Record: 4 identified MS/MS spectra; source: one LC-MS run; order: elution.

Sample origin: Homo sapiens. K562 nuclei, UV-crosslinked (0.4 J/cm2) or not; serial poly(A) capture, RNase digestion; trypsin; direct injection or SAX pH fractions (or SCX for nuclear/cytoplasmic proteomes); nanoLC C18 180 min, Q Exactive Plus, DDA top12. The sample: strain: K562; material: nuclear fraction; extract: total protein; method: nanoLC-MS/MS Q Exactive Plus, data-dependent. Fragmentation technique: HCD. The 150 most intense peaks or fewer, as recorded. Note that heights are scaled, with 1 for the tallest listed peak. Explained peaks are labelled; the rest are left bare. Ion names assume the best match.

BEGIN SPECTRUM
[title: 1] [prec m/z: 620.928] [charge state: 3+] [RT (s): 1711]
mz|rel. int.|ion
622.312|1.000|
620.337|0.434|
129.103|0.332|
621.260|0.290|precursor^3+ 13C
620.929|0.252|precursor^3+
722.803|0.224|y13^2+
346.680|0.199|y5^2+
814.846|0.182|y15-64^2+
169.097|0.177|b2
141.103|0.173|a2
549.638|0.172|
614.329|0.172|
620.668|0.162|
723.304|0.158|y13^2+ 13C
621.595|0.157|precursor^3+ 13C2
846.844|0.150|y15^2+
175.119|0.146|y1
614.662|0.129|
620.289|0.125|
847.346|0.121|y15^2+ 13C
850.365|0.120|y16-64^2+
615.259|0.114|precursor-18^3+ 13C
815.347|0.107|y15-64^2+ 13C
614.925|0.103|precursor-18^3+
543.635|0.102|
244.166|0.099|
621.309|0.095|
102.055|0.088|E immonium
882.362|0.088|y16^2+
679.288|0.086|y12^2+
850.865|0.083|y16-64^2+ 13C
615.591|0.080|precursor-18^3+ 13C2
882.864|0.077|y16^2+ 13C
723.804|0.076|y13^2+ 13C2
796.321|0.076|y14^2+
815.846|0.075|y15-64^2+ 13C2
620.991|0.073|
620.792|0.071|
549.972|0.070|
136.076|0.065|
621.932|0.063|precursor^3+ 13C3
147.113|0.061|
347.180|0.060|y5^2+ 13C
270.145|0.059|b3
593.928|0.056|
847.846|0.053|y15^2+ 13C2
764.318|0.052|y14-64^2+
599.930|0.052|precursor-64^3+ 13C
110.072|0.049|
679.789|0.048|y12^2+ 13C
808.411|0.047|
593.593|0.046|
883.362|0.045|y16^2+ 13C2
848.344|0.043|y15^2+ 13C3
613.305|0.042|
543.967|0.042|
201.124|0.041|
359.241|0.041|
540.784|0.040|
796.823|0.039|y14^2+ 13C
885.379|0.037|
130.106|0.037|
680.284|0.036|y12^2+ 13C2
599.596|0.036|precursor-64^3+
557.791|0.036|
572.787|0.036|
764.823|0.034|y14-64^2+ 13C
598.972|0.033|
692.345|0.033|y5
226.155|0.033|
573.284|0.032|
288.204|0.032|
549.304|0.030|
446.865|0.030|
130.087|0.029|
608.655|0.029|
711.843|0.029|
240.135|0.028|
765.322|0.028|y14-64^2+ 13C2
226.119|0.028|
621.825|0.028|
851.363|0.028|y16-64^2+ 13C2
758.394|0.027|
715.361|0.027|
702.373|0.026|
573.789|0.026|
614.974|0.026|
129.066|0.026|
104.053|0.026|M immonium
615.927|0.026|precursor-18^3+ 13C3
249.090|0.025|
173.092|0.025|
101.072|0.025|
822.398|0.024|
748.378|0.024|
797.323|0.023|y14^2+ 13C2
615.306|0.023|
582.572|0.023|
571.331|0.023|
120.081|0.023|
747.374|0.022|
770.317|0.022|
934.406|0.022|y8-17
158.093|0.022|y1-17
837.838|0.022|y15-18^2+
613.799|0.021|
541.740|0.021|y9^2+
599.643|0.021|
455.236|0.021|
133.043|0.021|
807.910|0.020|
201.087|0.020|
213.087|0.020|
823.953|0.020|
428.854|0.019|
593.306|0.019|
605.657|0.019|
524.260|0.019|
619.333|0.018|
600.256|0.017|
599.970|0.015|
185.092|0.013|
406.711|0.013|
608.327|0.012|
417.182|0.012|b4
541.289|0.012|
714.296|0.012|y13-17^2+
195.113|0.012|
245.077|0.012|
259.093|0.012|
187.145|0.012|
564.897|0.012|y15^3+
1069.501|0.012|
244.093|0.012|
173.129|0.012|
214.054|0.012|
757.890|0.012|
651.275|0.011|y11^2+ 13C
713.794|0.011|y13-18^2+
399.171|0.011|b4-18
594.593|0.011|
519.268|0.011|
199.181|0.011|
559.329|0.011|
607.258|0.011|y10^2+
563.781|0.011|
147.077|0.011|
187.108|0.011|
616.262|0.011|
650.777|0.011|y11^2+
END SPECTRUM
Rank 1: PATM(+15.99)SGSMMGSDMRTER (99%)
Modified residues: oxidation on M4
Monoisotopic mass: 1859.7634 Da
Intensity explained: 46%
Cleavages seen: 10 of 16
Precursor neutral mass: 1859.762 Da

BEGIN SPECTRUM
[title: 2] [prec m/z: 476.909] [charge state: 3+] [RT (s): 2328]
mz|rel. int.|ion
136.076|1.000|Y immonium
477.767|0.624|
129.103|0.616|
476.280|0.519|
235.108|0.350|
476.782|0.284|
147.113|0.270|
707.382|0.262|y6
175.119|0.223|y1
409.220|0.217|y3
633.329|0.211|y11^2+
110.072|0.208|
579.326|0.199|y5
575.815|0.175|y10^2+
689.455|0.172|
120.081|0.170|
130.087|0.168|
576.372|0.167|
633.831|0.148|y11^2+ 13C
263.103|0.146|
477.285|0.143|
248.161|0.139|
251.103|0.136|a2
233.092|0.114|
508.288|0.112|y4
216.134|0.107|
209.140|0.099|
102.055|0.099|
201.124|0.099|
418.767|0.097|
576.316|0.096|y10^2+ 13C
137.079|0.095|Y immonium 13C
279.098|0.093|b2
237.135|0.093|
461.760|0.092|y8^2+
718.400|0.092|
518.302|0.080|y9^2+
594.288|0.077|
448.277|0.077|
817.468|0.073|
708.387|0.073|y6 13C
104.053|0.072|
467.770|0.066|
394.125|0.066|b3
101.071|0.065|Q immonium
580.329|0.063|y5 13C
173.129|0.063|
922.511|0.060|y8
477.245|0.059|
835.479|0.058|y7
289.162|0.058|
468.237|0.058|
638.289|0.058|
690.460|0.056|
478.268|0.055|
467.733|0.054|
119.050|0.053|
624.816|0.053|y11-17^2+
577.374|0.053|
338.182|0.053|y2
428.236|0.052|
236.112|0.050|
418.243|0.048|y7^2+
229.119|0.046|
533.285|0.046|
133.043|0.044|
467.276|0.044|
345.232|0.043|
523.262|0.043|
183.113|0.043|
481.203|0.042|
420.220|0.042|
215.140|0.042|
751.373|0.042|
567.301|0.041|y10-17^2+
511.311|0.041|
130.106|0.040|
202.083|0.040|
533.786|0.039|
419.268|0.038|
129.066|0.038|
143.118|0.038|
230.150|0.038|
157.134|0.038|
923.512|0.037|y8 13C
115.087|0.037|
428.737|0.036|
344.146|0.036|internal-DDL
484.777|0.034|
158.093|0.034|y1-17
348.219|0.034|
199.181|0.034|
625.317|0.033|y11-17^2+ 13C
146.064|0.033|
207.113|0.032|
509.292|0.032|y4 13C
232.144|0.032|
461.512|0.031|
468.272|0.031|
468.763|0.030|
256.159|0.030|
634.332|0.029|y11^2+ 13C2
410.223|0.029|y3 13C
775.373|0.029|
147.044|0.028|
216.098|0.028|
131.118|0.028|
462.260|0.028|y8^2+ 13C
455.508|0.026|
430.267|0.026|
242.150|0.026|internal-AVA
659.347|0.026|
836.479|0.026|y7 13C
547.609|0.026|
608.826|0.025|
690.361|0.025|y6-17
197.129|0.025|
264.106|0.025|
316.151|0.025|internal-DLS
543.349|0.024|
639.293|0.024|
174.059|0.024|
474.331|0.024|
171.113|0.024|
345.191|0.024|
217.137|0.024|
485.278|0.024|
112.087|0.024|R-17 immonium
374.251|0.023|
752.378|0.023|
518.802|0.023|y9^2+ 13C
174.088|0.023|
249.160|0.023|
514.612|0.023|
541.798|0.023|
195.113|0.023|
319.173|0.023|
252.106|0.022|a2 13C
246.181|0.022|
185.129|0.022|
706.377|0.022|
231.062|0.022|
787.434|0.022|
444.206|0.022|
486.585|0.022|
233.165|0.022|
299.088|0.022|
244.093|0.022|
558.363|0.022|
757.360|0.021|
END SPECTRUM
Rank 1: YDDLSKQAVAYR (99%)
Modified residues: none
Monoisotopic mass: 1427.7045 Da
Intensity explained: 34%
Cleavages seen: 11 of 11
Precursor neutral mass: 1427.705 Da

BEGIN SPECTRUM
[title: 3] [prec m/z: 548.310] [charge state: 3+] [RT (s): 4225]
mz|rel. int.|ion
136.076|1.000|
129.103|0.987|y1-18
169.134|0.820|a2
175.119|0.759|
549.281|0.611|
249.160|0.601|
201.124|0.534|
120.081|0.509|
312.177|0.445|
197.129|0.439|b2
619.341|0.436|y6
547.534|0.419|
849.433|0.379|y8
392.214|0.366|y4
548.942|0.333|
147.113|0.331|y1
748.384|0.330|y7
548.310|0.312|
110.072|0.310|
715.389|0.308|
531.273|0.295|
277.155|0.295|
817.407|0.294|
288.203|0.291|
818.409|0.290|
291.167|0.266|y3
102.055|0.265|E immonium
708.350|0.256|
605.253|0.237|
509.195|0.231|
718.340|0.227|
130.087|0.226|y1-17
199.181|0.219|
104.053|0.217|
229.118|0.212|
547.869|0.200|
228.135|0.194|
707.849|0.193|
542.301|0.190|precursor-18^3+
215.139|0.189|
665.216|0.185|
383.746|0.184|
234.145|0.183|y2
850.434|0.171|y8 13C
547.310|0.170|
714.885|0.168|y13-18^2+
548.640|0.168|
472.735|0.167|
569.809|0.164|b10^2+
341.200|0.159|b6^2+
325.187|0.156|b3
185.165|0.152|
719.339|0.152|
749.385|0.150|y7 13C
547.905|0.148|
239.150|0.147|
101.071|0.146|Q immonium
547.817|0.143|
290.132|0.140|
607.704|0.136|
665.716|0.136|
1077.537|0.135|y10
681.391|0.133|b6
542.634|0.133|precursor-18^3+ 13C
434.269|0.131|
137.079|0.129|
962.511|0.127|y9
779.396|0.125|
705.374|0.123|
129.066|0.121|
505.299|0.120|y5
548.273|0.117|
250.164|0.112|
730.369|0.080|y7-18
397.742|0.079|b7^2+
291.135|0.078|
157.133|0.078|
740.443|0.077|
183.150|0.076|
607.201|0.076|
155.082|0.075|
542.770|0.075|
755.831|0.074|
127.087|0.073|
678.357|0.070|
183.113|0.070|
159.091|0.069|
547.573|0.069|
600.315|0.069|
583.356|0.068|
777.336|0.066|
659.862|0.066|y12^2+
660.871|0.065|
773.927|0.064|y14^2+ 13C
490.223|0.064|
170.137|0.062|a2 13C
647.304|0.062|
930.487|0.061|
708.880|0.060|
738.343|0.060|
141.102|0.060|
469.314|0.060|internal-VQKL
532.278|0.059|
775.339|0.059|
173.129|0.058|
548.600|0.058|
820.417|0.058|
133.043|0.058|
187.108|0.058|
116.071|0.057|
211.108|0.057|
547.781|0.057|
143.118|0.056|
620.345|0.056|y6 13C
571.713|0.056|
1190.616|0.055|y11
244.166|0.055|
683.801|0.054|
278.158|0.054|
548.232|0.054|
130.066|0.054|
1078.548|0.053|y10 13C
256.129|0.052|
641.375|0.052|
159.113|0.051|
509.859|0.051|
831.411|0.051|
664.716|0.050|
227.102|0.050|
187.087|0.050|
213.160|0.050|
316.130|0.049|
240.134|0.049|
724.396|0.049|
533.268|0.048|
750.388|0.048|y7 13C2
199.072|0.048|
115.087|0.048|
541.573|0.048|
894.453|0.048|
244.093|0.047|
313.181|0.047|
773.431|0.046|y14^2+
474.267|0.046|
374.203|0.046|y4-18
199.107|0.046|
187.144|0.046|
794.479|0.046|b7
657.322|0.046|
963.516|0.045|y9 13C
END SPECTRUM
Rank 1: PVQKLDLTENLTGSK (90%)
Modified residues: none
Monoisotopic mass: 1641.8938 Da
Intensity explained: 32%
Cleavages seen: 14 of 14
Precursor neutral mass: 1641.908 Da

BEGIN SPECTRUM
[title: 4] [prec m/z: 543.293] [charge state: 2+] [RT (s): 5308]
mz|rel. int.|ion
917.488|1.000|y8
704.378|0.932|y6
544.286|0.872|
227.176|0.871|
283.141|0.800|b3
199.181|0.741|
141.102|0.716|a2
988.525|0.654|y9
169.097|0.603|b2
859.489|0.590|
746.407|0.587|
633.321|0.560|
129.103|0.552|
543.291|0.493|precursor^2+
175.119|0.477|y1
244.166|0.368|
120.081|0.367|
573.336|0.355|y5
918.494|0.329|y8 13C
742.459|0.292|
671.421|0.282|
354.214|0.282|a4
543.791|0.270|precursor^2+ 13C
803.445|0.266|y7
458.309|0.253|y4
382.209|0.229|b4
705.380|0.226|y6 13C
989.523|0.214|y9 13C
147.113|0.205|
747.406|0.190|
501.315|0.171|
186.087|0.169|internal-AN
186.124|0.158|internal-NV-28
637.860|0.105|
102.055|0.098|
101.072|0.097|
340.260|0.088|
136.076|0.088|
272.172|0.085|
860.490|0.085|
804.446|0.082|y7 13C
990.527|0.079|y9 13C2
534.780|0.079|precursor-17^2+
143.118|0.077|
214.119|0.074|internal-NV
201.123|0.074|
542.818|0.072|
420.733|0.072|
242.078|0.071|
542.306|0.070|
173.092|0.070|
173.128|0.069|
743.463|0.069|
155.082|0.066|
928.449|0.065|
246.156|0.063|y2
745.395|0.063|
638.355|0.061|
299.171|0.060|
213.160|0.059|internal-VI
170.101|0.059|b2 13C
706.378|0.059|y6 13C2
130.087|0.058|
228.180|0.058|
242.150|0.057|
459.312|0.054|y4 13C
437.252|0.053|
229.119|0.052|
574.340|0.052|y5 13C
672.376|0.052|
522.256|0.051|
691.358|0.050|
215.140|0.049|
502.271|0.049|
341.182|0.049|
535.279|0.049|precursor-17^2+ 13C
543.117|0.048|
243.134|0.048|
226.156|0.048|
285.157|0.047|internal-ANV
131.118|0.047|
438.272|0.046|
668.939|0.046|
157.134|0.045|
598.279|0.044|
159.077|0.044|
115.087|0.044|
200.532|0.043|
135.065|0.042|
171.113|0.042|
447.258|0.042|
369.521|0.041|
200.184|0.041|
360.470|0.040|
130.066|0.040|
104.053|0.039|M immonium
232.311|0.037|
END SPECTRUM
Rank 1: PANVMDVIAR (99%)
Modified residues: none
Monoisotopic mass: 1084.5699 Da
Intensity explained: 49%
Cleavages seen: 8 of 9
Precursor neutral mass: 1084.571 Da